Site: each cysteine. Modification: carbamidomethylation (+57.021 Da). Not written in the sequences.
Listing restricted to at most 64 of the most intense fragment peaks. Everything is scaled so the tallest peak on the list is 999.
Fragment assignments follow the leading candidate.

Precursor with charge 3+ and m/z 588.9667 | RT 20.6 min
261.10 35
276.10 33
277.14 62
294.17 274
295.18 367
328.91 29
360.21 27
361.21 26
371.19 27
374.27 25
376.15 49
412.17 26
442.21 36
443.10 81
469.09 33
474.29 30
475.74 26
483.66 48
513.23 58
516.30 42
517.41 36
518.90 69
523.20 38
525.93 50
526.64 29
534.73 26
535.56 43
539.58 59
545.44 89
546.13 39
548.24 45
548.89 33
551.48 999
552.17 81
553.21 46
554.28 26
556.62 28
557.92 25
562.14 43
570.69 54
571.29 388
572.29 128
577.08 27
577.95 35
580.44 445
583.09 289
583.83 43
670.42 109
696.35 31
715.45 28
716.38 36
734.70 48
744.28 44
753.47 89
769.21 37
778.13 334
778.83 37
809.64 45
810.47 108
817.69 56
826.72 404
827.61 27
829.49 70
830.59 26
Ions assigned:
m/z 261.10: y2
m/z 374.27: y3
m/z 545.44: y14-H2O+++
m/z 551.48: y14+++
m/z 670.42: b6 or y11++
m/z 715.45: y6
m/z 778.13: y13++
m/z 826.72: y14++
m/z 829.49: y7
m/z 830.59: y7 iso1
Call: IPSKDEEHNNQVLNK
Conf.: 99%
Alternatives: nothing close
Mods: none
Theoretical neutral mass: 1763.8802 Da
Error: -1.1 ppm
Bond coverage: 6 of 14
Source protein: Malate synthase A (aceB, P08997)
Neutral mass: 1763.878 Da
Order taken from the database: S3-H8, N10-V12, N14-K15

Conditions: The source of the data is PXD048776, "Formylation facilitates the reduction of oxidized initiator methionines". Sample source (organism): Escherichia coli. Sample conditions: method: C18 nanoLC, Orbitrap Fusion Lumos, positive mode, DDA CID. The protease used was trypsin. Peptides were fragmented with CID. Low-resolution MS/MS; allow 0.5 m/z on fragment masses.